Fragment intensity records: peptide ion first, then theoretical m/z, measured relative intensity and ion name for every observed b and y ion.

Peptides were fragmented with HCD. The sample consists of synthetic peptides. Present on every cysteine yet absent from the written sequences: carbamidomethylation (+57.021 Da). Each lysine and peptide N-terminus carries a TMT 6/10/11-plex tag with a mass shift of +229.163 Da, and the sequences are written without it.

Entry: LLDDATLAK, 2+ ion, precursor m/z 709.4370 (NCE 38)
343.254 11 b(1)
376.276 100 y(1)
447.313 48 y(2)
560.397 42 y(3)
661.445 43 y(4)
757.429 52 b(5)
858.477 49 b(6)
971.561 23 b(7)
1042.598 32 b(8)

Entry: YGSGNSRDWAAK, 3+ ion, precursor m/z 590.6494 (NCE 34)
352.718 2 y(4)++
376.276 49 y(1)
393.234 25 b(1)
447.313 85 y(2)
476.246 37 b(7)++
488.282 5 y(6)++
518.350 73 y(3)
531.798 10 y(7)++
533.759 100 b(8)++
537.287 13 b(3)
588.820 2 y(8)++
594.308 11 b(4)
617.331 5 y(9)++
626.799 7 b(9)++
660.847 5 y(10)++
662.318 10 b(10)++
689.357 40 y(11)++
697.836 9 b(11)++
704.429 43 y(4)
708.351 18 b(5)
795.383 8 b(6)
819.456 20 y(5)
1066.511 2 b(8)

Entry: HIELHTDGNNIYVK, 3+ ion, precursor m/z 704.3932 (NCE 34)
305.182 3 b(3)++
361.724 3 b(4)++
367.229 12 b(1)
376.276 65 y(1)
430.253 18 b(5)++
475.344 42 y(2)
480.313 8 b(2)
480.777 14 b(6)++
538.290 21 b(7)++
566.801 12 b(8)++
609.356 41 b(3)
623.823 26 b(9)++
638.407 100 y(3)
680.844 66 b(10)++
695.370 7 y(10)++
722.440 42 b(4)
737.386 17 b(11)++
751.492 18 y(4)
818.918 4 b(12)++
859.499 13 b(5)
865.534 8 y(5)
960.546 4 b(6)
1036.599 9 y(7)
1151.626 7 y(8)

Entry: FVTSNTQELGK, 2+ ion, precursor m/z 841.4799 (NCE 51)
376.276 8 y(1)
377.239 100 b(1)
433.297 16 y(2)
476.307 34 b(2)
546.381 7 y(3)
577.355 17 b(3)
664.387 8 b(4)
675.424 2 y(4)
778.430 7 b(5)
879.477 2 b(6)
1007.536 1 b(7)

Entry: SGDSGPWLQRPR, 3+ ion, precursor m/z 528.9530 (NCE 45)
175.119 29 y(1)
214.640 1 y(3)++
272.172 39 y(2)
278.669 1 y(4)++
317.202 8 b(1)
335.211 2 y(5)++
374.224 12 b(2)
428.273 2 y(3)
476.777 6 y(7)++
489.251 73 b(3)
505.288 3 y(8)++
548.804 13 y(9)++
556.331 7 y(4)
576.283 33 b(4)
606.318 7 y(10)++
633.304 100 b(5)
634.828 1 y(11)++
669.415 6 y(5)
705.870 1 b(11)++
730.357 4 b(6)
855.495 3 y(6)
916.436 5 b(7)
952.548 2 y(7)
1029.520 1 b(8)

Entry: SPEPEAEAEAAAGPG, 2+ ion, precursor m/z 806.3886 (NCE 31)
173.092 100 y(2)
230.114 38 y(3)
301.151 8 y(4)
317.202 5 b(1)
372.188 3 y(5)
443.225 2 y(6)
543.298 30 b(3)
769.393 22 b(5)
840.430 22 b(6)
969.473 32 b(7)
1040.510 12 b(8)
1169.552 15 b(9)
1240.589 17 b(10)
1311.627 19 b(11)
1382.664 20 b(12)
1439.685 25 b(13)

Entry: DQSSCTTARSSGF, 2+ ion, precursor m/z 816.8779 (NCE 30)
166.086 9 y(1)
223.108 22 y(2)
345.197 100 b(1)
397.172 10 y(4)
473.256 34 b(2)
560.288 21 b(3)
618.796 82 b(9)++
624.310 10 y(6)
647.320 20 b(4)
662.312 19 b(10)++
705.828 21 b(11)++
725.358 11 y(7)
734.338 29 b(12)++
826.405 12 y(8)
908.398 23 b(6)
1009.446 24 b(7)
1073.468 25 y(10)
1080.483 29 b(8)
1160.500 38 y(11)
1288.559 98 y(12)

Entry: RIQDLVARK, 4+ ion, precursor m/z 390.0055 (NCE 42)
193.639 10 b(1)++
302.211 5 y(3)++
314.211 8 b(3)++
351.745 8 y(4)++
371.724 100 b(4)++
376.276 24 y(1)
386.271 5 b(1)
408.287 11 y(5)++
428.266 17 b(5)++
465.800 7 y(6)++
477.800 8 b(6)++
499.355 9 b(2)
513.319 5 b(7)++
529.830 4 y(7)++
627.414 1 b(3)
742.441 7 b(4)
855.525 3 b(5)

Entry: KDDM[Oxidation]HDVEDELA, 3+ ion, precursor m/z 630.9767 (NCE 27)
203.139 37 y(2)
351.731 6 b(2)++
409.245 14 b(3)++
551.292 11 b(5)++
608.805 29 b(6)++
658.339 23 b(7)++
722.861 17 b(8)++
780.374 29 b(9)++
844.896 100 b(10)++

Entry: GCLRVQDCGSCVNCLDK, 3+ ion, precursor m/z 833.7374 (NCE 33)
287.192 7 b(1)
302.697 1 y(3)++
358.707 13 b(4)++
376.276 100 y(1)
408.242 2 b(5)++
447.222 17 b(2)
472.271 7 b(6)++
491.303 44 y(2)
529.784 61 b(7)++
560.306 13 b(3)
604.387 25 y(3)
609.800 5 b(8)++
638.310 6 b(9)++
681.826 13 b(10)++
721.325 3 y(10)++
761.842 22 b(11)++
764.417 23 y(4)
811.376 8 b(12)++
815.476 4 b(5)
868.397 16 b(13)++
878.460 30 y(5)
943.534 5 b(6)
948.413 5 b(14)++
977.529 8 y(6)
1004.955 2 b(15)++
1026.995 2 y(15)++
1058.561 28 b(7)
1062.468 11 b(16)++
1137.559 4 y(7)
1218.592 2 b(8)
1224.591 2 y(8)
1275.614 3 b(9)
1281.613 3 y(9)
1362.646 3 b(10)
1441.644 8 y(10)
1522.676 4 b(11)
1556.670 2 y(11)
1735.788 3 b(13)

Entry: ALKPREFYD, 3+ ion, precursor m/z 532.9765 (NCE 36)
134.045 13 y(1)
297.108 32 y(2)
301.207 17 b(1)
386.278 100 b(3)++
414.291 9 b(2)
512.855 9 b(5)++
592.319 8 y(7)++
648.861 23 y(8)++
650.911 19 b(7)++
826.373 23 y(6)

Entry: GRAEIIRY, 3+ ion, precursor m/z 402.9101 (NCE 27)
182.081 21 y(1)
222.150 45 b(2)++
287.192 6 b(1)
322.190 73 b(4)++
338.182 21 y(2)
378.732 56 b(5)++
435.274 68 b(6)++
451.266 100 y(3)
564.350 87 y(4)
693.393 20 y(5)
764.430 11 y(6)

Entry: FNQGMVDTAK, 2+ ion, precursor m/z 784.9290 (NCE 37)
376.276 89 y(1)
377.239 63 b(1)
447.313 40 y(2)
491.282 67 b(2)
548.361 100 y(3)
619.340 47 b(3)
663.387 46 y(4)
676.362 59 b(4)
762.456 27 y(5)
807.402 55 b(5)
893.496 8 y(6)
906.471 24 b(6)
950.518 33 y(7)
1021.497 84 b(7)
1078.576 15 y(8)
1122.545 12 b(8)
1192.619 18 y(9)

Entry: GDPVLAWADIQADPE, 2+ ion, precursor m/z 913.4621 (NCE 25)
148.060 2 y(1)
245.113 100 y(2)
360.140 16 y(3)
402.219 6 b(2)
431.177 1 y(4)
559.236 5 y(5)
598.340 7 b(4)
711.424 13 b(5)
782.461 28 b(6)
968.540 14 b(7)
1039.577 9 b(8)
1154.604 13 b(9)
1267.688 12 b(10)
1395.747 4 b(11)
1466.784 3 b(12)
1581.811 16 b(13)